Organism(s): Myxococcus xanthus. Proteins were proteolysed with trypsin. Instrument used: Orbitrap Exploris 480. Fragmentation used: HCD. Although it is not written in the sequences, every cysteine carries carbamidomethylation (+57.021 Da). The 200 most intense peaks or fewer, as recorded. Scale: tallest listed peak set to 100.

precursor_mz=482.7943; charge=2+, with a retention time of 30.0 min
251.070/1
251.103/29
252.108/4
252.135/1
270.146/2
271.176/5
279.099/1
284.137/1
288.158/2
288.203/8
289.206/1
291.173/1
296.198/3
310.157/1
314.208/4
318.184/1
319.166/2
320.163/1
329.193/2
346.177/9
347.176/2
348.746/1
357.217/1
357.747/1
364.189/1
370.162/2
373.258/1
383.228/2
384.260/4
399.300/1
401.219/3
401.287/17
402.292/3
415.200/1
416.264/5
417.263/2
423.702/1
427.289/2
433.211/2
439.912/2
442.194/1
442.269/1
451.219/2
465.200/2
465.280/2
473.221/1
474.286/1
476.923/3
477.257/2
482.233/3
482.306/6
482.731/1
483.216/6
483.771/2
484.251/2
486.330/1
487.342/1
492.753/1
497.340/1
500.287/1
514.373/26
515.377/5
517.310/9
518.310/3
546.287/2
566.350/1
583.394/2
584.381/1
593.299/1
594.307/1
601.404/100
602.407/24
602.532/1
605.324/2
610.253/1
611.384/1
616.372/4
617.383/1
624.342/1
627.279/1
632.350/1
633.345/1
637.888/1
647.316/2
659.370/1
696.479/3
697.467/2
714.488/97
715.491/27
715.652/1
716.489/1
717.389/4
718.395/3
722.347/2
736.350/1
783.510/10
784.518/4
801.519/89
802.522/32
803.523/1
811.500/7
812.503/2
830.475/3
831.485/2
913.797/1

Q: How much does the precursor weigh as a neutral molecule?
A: By the relation M = (m/z − 1.00728) × 2, M is 963.574 Da.

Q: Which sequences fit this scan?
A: YSLSLLLR, 0.99

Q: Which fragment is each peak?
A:
* 288.203 = y2+
* 401.287 = y3+
* 514.373 = y4+
* 601.404 = y5+
* 714.488 = y6+
* 357.747 = y6++
* 801.519 = y7+
* 251.103 = b2+
* 364.189 = b3+
* 451.219 = b4+
* 271.176 = y2-NH3+
* 384.260 = y3-NH3+
* 497.340 = y4-NH3+
* 583.394 = y5-H2O+
* 584.381 = y5-NH3+
* 696.479 = y6-H2O+
* 697.467 = y6-NH3+
* 348.746 = y6-H2O++
* 783.510 = y7-H2O+
* 346.177 = b3-H2O+
* 433.211 = b4-H2O+
* 546.287 = b5-H2O+
* 474.286 = p-NH3++
* 296.198 = internal-LSL-H2O
* 314.208 = internal-LSL
* 427.289 = internal-LSLL
* 252.108 = b2+ isotope
* 289.206 = y2+ isotope
* 402.292 = y3+ isotope
* 515.377 = y4+ isotope
* 602.407 = y5+ isotope
* 715.491 = y6+ isotope
* 716.489 = y6+ 2nd isotope
* 784.518 = y7-H2O+ isotope
* 802.522 = y7+ isotope
* 803.523 = y7+ 2nd isotope
Probably mixed in: KLFAQELVTGLAR [z=3] - y4+ 416.264, y5+ 517.310, b6+ 717.389, b7+ 830.475